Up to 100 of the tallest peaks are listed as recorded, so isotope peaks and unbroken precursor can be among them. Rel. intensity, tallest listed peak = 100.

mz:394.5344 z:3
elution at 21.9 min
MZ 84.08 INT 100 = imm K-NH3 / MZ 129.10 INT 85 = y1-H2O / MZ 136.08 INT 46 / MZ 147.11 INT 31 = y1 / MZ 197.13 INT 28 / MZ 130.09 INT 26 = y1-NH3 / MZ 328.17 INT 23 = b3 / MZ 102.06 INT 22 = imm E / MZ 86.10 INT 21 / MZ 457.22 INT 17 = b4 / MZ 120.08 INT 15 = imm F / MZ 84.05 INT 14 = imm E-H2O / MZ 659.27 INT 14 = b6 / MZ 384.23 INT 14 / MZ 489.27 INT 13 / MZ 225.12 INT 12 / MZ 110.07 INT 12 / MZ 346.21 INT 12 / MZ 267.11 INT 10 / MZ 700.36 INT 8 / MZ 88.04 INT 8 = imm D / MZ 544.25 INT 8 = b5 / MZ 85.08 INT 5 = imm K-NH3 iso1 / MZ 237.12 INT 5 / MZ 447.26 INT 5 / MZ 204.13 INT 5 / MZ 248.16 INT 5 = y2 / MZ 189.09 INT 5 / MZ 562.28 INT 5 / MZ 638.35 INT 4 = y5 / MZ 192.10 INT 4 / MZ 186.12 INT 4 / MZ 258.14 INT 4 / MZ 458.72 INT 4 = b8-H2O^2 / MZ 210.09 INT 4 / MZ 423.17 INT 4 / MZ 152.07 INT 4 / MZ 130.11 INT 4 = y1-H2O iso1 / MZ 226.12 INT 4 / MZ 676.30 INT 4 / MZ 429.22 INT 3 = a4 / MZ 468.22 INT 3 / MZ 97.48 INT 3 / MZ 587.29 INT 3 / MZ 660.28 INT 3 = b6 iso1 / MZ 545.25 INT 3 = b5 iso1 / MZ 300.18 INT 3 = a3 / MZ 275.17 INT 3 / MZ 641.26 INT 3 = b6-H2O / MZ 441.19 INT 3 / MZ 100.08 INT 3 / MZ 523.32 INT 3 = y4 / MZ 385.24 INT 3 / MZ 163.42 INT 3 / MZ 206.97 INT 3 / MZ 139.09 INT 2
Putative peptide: RGNESDKFTK
Chance of being right: 0.99
Not ruled out: none in contention
Modified residues: none
Molecular formula: C49H80N16O18
Precursor error: -1.9 ppm
Protein match: S-adenosylmethionine permease SAM3 (SAM3, Q08986)
Residues: 6-15
Protein's organism: Saccharomyces cerevisiae

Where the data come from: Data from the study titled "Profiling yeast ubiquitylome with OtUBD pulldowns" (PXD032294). Sample from Saccharomyces cerevisiae. Proteins were digested with trypsin. The instrument was Q Exactive.